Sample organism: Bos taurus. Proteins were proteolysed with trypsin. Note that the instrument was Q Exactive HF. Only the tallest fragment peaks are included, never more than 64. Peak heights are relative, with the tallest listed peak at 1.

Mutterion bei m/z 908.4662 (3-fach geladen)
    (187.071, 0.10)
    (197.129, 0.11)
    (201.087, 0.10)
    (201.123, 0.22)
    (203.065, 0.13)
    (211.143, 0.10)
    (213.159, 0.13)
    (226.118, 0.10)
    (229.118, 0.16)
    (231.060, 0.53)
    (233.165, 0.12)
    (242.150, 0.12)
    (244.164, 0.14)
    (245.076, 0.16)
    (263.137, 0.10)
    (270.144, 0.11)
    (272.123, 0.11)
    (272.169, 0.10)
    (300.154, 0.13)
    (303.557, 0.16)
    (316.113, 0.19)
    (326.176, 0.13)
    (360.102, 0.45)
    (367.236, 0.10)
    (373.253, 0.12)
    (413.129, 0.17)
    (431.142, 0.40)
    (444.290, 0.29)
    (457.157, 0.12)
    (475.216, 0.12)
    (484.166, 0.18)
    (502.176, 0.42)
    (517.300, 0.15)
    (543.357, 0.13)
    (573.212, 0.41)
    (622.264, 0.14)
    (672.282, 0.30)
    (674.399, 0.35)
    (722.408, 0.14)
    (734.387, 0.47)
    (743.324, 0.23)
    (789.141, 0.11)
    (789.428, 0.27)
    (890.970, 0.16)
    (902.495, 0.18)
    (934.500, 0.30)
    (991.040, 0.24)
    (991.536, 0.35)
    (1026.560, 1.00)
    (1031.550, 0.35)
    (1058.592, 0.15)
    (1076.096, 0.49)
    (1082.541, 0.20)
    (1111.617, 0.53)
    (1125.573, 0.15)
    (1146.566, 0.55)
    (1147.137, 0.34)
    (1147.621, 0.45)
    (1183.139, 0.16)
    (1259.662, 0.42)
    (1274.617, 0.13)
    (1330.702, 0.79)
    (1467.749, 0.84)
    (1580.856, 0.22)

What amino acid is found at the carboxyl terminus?
That is arginine (R).

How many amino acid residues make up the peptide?
Residues: 26.

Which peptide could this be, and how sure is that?
DDEAAAVALSSLIHALDELDMVAVVR
Est. probability: 99%
Alternative assignments: n/a

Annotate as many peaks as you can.
y3 (373.253); y4 (444.290); y5 (543.357); y6 (674.399); y7 (789.428); y8 (902.495); y9 (1031.550); y10 (1146.566); y11 (1259.662); y12 (1330.702); y13 (1467.749); y13++ (734.387); y14 (1580.856); y16++ (890.970); y17++ (934.500); y18++ (991.040); y19++ (1026.560); y20++ (1076.096); y21++ (1111.617); y22++ (1147.137); b2 (231.060); b3 (360.102); b4 (431.142); b5 (502.176); b6 (573.212); b7 (672.282); b8 (743.324); b4-H2O (413.129); b5-H2O (484.166); a2 (203.065); internal-EA (201.087); internal-LS (201.123); internal-LD (229.118); internal-AAV (242.150); internal-DE (245.076); internal-EAA (272.123); internal-ALD (300.154); internal-DEA (316.113); y18++ isotope (991.536)

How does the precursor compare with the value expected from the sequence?
By calculation the m/z is 908.4689, which means an error of -2.9 ppm.

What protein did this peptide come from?
X-ray repair cross-complementing protein 5 (XRCC5, A0AAA9T9H6), residues 369 to 394.

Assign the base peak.
Peak m/z 1026.560 -> y19++: the last 19 residues (ALSSLIHALDELDMVAVVR), charge 2+.

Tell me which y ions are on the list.
y3, y4, y5, y6, y7, y8, y9, y10, y11, y12, y13, y14, y16, y17, y18, y19, y20, y21 and y22.